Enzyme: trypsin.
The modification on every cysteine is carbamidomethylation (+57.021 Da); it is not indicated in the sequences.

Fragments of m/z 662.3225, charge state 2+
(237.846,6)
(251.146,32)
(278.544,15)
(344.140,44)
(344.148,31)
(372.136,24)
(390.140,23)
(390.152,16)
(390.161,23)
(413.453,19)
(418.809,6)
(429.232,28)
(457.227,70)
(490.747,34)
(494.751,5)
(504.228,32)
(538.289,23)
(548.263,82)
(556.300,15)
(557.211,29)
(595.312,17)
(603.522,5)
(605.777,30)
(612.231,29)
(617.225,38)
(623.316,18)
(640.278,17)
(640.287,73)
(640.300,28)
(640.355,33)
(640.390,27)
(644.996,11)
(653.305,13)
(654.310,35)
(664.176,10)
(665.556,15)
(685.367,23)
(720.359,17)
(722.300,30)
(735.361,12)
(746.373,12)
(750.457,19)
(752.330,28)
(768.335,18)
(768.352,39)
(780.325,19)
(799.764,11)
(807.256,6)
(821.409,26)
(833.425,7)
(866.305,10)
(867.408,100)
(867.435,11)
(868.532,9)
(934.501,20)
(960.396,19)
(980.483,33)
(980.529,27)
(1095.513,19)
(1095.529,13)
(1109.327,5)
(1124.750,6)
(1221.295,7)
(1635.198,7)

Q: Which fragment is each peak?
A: 344.148 = b3, 390.140 = y2, 429.232 = a4, 457.227 = b4, 490.747 = y7²⁺, 538.289 = b5-H2O, 548.263 = y8²⁺, 556.300 = b5, 605.777 = y9²⁺, 640.287 = y4, 653.305 = prec-H2O²⁺, 768.352 = y5, 821.409 = b7, 867.408 = y6, 934.501 = b8, 980.483 = y7, 1095.529 = y8

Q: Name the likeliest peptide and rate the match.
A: LDDIVQHIY(ph)K
Probability: 99%
Other candidates: -

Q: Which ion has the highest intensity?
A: m/z 867.408, ion y6, the last 6 residues (VQHIYK), charge 1+.